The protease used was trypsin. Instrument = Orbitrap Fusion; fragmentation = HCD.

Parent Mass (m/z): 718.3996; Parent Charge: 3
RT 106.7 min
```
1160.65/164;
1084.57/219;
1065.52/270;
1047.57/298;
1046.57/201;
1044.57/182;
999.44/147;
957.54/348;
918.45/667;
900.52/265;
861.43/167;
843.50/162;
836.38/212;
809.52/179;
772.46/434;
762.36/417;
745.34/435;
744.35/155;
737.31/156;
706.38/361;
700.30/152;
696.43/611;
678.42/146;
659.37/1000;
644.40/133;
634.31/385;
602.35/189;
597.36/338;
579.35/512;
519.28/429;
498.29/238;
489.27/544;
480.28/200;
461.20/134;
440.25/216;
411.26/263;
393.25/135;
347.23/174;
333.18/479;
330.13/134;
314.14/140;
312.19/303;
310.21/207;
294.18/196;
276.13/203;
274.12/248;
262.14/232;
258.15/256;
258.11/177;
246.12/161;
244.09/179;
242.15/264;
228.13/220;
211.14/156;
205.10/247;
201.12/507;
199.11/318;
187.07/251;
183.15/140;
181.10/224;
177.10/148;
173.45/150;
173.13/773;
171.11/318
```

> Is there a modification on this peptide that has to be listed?
Negative.

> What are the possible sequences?
TPIVSVVIGEGGSGGALGLGVADK
Assignment confidence: 99%

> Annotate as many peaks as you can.
* 171.11 = a2+
* 181.10 = b2-H2O+
* 183.15 = int. PI-CO
* 187.07 = int. GE
* 199.11 = b2+
* 211.14 = int. PI
* 228.13 = int. GLG
* 242.15 = int. GAL
* 244.09 = int. GEG
* 262.14 = y2+
* 294.18 = b3-H2O+
* 310.21 = int. PIV
* 312.19 = b3+
* 333.18 = y3+
* 393.25 = b4-H2O+
* 411.26 = b4+
* 480.28 = b5-H2O+
* 489.27 = y5+
* 498.29 = b5+
* 579.35 = b6-H2O+
* 597.36 = b6+
* 602.35 = y6+
* 659.37 = y7+
* 678.42 = b7-H2O+
* 696.43 = b7+
* 772.46 = y8+
* 809.52 = b8+
* 843.50 = y9+
* 900.52 = y10+
* 957.54 = y11+
* 1044.57 = y12+
* 1084.57 = y13-NH3+
Probably co-isolated: DSNKYEVYMLPTLQVSYKPTDFVK (4+, m/z 717.12): y6+ 706.38, b6+ 737.31, b7+ 836.38, b8+ 999.44